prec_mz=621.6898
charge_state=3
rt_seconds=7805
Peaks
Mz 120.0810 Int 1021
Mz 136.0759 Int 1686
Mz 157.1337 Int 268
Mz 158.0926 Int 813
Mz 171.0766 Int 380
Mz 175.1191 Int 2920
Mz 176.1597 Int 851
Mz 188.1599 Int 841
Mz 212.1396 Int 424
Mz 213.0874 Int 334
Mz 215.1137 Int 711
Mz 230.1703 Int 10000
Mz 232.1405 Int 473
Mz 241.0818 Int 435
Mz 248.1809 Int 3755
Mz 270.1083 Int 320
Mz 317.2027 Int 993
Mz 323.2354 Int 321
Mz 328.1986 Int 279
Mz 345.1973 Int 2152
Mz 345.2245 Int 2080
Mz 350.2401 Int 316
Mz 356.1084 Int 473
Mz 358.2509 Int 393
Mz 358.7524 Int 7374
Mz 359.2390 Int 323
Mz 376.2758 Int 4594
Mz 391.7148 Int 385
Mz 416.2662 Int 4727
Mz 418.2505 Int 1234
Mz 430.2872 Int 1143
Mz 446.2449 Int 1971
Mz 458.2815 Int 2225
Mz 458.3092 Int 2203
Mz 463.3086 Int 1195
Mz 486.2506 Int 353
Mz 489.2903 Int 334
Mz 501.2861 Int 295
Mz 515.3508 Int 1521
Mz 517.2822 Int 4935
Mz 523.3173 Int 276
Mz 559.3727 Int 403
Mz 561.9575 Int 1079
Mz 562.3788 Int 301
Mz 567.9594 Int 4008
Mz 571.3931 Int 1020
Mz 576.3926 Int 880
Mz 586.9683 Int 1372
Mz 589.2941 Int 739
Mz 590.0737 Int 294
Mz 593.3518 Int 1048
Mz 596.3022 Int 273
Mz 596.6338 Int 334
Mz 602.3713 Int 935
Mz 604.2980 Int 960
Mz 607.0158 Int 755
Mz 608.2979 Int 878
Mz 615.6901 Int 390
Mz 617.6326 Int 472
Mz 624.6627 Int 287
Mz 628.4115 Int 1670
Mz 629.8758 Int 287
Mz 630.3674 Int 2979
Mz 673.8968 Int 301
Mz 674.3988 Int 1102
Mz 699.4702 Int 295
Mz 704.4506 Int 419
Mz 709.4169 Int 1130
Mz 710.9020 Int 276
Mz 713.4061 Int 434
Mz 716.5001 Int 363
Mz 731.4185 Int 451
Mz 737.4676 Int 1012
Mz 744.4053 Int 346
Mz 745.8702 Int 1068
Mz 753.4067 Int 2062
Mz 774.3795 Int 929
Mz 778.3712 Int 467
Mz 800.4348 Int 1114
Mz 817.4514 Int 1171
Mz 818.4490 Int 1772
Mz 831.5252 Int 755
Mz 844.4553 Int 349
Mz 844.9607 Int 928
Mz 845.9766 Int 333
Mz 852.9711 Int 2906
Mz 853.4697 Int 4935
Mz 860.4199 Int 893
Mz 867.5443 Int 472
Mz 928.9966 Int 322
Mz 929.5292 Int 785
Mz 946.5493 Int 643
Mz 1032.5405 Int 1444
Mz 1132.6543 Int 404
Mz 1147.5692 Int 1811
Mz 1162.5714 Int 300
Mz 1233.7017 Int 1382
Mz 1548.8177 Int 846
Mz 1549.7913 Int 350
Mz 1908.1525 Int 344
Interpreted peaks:
y1 376.2758
y3++ 323.2354
y4 716.5001
y4++ 358.7524
y5 831.5252
y5++ 416.2662
y6 946.5493
y7++ 523.3173
y8 1132.6543
y9 1233.7017
y10++ 673.8968
y11++ 709.4169
b1 317.2027
b2 446.2449
b3 517.2822
b4 630.3674
b5 731.4185
b6 818.4490
b8 1032.5405
b9 1147.5692
b12++ 744.4053
y2-NH3 515.3508
y4-NH3 699.4702
y4-NH3++ 350.2401
y6-NH3 929.5292
b5-H2O 713.4061
b6-H2O 800.4348
a2 418.2505
a3 489.2903
a4 602.3713
precursor-H2O+++ 615.6901
cleaved tag 230.1703
Suggested sequence: [+229.1629]-SEAITSVDDAIRK[+229.1629] (near certain, 99%)
Modified residues: a TMT 6/10/11-plex tag on the N-terminus and a TMT 6/10/11-plex tag on K13
Bond coverage: 11 of 12
Source protein: Epidermal growth factor receptor kinase substrate 8-like protein 2 (EPS8L2, Q9H6S3)
Location: 65-77
Neutral mass: 1862.048 Da
Order not fixed by the main ion series: I11-R12

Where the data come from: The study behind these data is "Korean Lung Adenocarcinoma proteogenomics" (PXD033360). The sample was taken from Homo sapiens. The sample: material: lung tissue; clinical group: never-smoker lung adenocarcinoma without EGFR or ALK alteration; extract: tryptic peptides, high-pH reversed-phase fraction, global proteome; fraction: 12. Proteins were subjected to digestion with trypsin. MS instrument: Q Exactive | fragmentation: HCD.